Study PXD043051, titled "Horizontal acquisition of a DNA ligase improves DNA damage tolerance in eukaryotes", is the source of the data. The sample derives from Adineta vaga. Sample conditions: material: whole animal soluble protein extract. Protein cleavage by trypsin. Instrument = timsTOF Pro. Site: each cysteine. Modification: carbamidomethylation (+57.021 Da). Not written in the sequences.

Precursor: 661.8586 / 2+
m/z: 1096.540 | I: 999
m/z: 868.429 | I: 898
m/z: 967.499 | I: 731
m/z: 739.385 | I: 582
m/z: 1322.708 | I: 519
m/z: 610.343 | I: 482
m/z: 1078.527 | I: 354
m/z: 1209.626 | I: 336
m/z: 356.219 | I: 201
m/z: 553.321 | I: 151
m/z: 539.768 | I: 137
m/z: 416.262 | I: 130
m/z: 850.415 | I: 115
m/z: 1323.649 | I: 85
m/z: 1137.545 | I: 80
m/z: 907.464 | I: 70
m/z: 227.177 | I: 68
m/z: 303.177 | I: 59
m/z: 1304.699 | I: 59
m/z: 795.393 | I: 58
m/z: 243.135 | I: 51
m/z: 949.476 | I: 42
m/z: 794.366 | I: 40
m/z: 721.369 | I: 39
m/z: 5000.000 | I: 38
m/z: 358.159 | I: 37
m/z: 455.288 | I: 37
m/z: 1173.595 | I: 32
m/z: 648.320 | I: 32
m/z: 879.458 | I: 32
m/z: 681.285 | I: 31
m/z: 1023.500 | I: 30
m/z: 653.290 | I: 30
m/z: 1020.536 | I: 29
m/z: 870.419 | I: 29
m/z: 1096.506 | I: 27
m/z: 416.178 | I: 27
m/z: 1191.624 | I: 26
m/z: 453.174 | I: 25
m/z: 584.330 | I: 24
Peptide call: LLEVEEGHLQR [99%]
Chemical formula: C57H95N17O19; Calculated monoisotopic mass: 1321.6990 Da
Explained peaks: y2 303.177, y3 416.262, y4 553.321, y5 610.343, y6 739.385, y7 868.429, y8 967.499, y9 1096.540, y10 1209.626, b2 227.177, b3 356.219, b4 455.288, b5 584.330, b9 1020.536, y6-H2O 721.369, y7-H2O 850.415, y9-H2O 1078.527, y9-H2O^2 539.768, y10-H2O 1191.624, prec 1322.708, internal-LE 243.135, internal-EVE 358.159, internal-EEGH 453.174